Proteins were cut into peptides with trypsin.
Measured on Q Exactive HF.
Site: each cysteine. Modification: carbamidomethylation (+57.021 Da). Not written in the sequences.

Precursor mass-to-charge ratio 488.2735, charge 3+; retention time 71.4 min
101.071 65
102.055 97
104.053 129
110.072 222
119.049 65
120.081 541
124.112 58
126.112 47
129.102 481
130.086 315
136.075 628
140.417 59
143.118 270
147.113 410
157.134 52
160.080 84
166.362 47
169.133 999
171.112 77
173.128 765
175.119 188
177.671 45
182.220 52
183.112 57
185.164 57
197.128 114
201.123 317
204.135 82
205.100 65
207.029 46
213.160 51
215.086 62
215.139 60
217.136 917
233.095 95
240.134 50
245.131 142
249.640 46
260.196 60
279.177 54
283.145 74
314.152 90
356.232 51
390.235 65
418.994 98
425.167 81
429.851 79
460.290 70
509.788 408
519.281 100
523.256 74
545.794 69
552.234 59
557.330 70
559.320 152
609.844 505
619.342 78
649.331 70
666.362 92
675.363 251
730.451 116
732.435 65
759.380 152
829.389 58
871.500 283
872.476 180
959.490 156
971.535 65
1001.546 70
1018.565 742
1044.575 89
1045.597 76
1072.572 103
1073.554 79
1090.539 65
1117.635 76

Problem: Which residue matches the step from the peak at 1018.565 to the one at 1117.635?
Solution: The peaks are 99.070 apart, matching valine (V) with residue mass 99.068.

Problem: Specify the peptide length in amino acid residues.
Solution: Residue count: 13.

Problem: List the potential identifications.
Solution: IMTVFGTRPEAIK - confident, 99%

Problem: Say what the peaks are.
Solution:
ion	m/z
imm E	102.055
imm M	104.053
imm F	120.081
y1-H2O	129.102
y1-NH3	130.086
y1	147.113
internal TV-CO	173.128
internal TV-H2O	183.112
internal TV	201.123
internal MT-CO	205.100
internal MT-H2O	215.086
a2	217.136
internal MT	233.095
b2	245.131
y2	260.196
y9²⁺	509.788
y5	557.330
y10²⁺	559.320
y11²⁺	609.844
b6	649.331
y12-H2O²⁺	666.362
y12²⁺	675.363
y8	871.500
y9-NH3	1001.546
y9	1018.565
y10	1117.635

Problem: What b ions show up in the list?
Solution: b2 and b6.

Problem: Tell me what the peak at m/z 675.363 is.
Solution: m/z 675.363: y12²⁺, the last 12 residues (MTVFGTRPEAIK), charge 2+.

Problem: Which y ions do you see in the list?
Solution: y1, y2, y5, y8, y9, y10, y11 and y12.

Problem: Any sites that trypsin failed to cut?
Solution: The peptide contains none.